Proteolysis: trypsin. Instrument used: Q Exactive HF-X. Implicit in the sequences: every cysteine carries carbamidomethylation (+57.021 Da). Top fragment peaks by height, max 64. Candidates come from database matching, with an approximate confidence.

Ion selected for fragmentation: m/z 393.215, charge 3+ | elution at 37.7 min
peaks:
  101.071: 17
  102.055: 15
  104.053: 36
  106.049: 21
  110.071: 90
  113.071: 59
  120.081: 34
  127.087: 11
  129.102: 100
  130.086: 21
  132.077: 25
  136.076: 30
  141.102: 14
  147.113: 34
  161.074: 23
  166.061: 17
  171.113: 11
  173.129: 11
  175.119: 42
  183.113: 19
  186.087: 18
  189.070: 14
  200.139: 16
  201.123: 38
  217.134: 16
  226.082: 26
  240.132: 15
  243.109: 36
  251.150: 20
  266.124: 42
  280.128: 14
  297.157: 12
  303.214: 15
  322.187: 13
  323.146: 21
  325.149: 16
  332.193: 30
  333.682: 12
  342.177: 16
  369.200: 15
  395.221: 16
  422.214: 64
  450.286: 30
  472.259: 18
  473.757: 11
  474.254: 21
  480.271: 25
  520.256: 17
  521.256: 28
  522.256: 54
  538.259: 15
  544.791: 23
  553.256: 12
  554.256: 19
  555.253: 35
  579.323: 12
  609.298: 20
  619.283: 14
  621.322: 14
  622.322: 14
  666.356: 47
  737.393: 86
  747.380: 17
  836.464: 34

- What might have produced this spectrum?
  VNQVASEFRK
P(correct): 99%

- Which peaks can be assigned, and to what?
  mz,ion
101.071,Imm-Q
102.055,Imm-E
120.081,Imm-F
129.102,y1-18
130.086,y1-17
147.113,y1
217.134,y3-17(2+)
303.214,y2
325.149,b3-17
333.682,y5(2+)
342.177,b3
369.200,y6(2+)
450.286,y3
473.757,y8-18(2+)
474.254,y8-17(2+)
579.323,y4
666.356,y5
737.393,y6
836.464,y7

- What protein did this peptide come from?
  Cilia- and flagella-associated protein 157 (DPMN_154079, A0A9D4FLY0, Dreissena polymorpha), residues 202 to 211.

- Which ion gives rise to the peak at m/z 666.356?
  The signal at m/z 666.356 is annotated y5: the last 5 residues (SEFRK), charge 1+.

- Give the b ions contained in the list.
  b3.

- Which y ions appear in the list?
  y1, y2, y3, y4, y5, y6 and y7.